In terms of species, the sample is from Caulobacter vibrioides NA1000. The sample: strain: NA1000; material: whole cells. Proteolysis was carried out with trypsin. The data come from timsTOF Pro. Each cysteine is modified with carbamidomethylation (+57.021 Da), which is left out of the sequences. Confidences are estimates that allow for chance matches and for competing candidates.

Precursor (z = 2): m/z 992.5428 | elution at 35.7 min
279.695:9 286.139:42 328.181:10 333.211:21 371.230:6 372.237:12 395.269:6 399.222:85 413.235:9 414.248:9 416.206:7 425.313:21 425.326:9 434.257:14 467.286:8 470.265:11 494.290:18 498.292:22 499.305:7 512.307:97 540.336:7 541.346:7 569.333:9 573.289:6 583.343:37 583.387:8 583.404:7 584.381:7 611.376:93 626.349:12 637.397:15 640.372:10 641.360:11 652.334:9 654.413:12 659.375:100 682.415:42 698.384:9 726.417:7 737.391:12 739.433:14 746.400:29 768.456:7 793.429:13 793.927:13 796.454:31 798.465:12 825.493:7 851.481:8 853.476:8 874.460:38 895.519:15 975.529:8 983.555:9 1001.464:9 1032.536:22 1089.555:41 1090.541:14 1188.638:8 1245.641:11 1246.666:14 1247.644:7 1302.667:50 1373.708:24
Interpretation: ADVILVAGGVGGTGASPQTSVK (prob. 99%)
Calculated mass: 1983.0637 Da
Mass error: +3.7 ppm
Bonds covered: 15 of 21
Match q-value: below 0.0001
Protein: Glutamate synthase [NADPH] large chain (gltB, A0A0H3CDU5)
Peak labels: {"659.375": "y6", "512.307": "b5", "611.376": "b6", "399.222": "b4", "1302.667": "y15", "682.415": "b7", "286.139": "b3", "1089.555": "y12", "874.460": "y9", "796.454": "b9", "746.400": "y7", "1373.708": "y16", "1032.536": "y11", "425.313": "internal-VILV", "333.211": "y3", "494.290": "b5-H2O", "895.519": "b10", "434.257": "y4", "739.433": "b8", "793.927": "y18(2+) isotope", "793.429": "y18(2+)", "654.413": "a7", "1245.641": "y14", "641.360": "y6-H2O", "1188.638": "y13", "975.529": "y10", "768.456": "a9", "371.230": "a4"}